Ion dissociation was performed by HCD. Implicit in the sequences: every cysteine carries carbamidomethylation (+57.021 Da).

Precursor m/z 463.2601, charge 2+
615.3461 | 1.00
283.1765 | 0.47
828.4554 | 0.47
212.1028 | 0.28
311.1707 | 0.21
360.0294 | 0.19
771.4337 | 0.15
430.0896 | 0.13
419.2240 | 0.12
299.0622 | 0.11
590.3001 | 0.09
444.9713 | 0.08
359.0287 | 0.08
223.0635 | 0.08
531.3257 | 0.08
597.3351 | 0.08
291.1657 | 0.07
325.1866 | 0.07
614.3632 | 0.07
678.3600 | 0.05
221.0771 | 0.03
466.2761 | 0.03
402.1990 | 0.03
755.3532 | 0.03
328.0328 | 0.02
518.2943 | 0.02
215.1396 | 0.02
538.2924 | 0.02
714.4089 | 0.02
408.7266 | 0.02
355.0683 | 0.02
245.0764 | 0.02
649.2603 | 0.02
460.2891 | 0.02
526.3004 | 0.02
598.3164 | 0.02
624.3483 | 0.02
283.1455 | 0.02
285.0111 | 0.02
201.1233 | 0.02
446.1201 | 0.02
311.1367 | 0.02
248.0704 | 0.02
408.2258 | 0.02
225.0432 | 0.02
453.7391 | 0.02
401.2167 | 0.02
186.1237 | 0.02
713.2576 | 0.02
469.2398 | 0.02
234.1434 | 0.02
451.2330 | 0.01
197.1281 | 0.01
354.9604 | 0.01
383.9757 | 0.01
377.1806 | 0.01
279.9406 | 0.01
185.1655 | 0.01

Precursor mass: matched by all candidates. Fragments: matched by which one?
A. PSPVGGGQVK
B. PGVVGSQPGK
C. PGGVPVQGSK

Choice C (PGGVPVQGSK). The number of matched b and y ions is 1 for A, 2 for B and 11 for C.

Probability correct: 99%
Interpreted peaks:
197.13	int. VP
212.10	b(3)
234.14	y(2)
283.18	a(4)
291.17	y(3)
311.17	b(4)
325.19	int. PVQ
401.22	y(4)-H2O
402.20	y(4)-NH3
408.23	b(5)
419.22	y(4)
469.24	int. PVQGS
518.29	y(5)
597.34	y(6)-H2O
598.32	y(6)-NH3
615.35	y(6)
714.41	y(7)
771.43	y(8)
828.46	y(9)